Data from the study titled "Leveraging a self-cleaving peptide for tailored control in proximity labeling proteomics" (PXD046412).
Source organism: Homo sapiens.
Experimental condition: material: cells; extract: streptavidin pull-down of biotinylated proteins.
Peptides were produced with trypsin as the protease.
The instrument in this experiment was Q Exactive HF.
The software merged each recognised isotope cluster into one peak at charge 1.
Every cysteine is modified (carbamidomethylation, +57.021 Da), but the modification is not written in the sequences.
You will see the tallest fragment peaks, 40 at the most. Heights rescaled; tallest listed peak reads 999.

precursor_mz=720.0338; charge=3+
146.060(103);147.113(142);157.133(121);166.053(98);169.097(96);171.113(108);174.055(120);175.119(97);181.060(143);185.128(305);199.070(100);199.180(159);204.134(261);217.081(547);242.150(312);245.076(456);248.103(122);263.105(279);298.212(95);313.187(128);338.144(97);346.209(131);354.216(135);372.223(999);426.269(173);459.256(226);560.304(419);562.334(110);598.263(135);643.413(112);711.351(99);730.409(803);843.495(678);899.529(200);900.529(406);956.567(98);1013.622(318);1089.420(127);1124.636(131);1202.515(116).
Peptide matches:
1) DEGW[Trp->Kynurenin]LAEHM[Oxidation]LILGITSPAGK, favoured
Neutral mass: 2157.080 Da
Ion assignments:
147.11 y(1)
157.13 LA-CO internal
169.10 PA internal
171.11 LG internal
185.13 LA internal
204.13 y(2)
217.08 a(2)
245.08 b(2)
248.10 GW[Trp->Kynurenin] internal
338.14 AEH internal
354.22 y(4)-H2O
372.22 y(4)
459.26 y(5)
560.30 y(6)
730.41 y(8)
843.50 y(9)
956.57 y(10)
1089.42 b(9)
1202.52 b(10)